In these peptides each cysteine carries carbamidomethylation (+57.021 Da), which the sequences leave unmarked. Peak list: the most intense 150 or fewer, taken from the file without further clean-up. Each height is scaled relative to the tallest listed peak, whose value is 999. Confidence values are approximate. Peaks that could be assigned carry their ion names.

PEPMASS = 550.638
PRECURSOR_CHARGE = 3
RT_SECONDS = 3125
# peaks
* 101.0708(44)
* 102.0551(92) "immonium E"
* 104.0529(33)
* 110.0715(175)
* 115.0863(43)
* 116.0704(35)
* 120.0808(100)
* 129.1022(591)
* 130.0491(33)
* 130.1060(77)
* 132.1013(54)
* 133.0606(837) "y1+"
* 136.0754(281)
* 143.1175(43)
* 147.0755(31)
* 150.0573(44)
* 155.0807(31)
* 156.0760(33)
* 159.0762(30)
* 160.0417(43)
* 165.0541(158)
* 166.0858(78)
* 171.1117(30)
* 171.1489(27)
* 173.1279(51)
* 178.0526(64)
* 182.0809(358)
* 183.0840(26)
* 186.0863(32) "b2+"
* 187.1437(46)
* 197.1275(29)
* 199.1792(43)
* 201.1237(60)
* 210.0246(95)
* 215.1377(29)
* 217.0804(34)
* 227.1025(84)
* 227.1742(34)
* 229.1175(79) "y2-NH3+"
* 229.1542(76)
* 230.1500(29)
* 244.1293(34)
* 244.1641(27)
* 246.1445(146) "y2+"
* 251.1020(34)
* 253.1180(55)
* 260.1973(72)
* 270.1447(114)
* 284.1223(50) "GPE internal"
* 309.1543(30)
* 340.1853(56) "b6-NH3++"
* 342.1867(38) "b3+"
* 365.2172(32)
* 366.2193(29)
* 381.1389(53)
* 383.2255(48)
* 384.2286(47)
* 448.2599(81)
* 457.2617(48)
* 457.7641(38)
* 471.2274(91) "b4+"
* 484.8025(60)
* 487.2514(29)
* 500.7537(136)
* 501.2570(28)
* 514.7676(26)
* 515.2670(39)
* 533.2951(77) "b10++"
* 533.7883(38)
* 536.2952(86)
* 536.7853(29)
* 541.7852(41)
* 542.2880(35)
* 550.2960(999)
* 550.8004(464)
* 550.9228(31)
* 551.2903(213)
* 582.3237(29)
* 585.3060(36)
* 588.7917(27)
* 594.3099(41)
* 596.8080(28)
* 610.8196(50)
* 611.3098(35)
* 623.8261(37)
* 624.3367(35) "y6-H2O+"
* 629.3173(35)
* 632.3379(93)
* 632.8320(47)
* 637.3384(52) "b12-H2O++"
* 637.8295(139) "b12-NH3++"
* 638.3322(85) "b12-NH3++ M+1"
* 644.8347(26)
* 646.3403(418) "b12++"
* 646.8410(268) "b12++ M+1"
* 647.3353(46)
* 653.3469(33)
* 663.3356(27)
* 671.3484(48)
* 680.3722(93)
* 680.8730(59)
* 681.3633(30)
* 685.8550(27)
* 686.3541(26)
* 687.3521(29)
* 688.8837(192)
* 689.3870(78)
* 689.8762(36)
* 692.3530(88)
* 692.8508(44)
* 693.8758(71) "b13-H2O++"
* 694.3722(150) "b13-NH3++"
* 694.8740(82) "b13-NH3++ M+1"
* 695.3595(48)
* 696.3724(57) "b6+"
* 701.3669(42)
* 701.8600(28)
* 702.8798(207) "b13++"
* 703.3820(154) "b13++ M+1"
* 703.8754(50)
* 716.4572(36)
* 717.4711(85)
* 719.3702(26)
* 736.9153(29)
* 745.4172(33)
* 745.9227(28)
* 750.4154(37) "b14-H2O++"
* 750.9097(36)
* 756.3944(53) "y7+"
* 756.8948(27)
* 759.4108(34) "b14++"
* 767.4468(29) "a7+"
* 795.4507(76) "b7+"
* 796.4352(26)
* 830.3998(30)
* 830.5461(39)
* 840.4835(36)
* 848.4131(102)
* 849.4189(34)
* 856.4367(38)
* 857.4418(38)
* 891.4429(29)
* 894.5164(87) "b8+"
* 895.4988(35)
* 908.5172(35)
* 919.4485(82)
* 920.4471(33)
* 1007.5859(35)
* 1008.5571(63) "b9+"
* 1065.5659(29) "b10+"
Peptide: NAREPKVVNGPEILN
Reliability: firm
Mods: none
Molecular formula: C71H120N22O23
Calculated monoisotopic mass: 1648.8897 Da
Backbone bonds with an ion: 11 of 14
From protein: Vesicle-fusing ATPase (NSF, P46459)
Protein positions: 278-292
Species: Homo sapiens
Neutral mass: 1648.892 Da
Peptide ends: one end was not made by the enzyme

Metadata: The sample material stems from Homo sapiens. Enzyme used for proteolysis: chymotrypsin. Measured on Q Exactive Plus (HCD).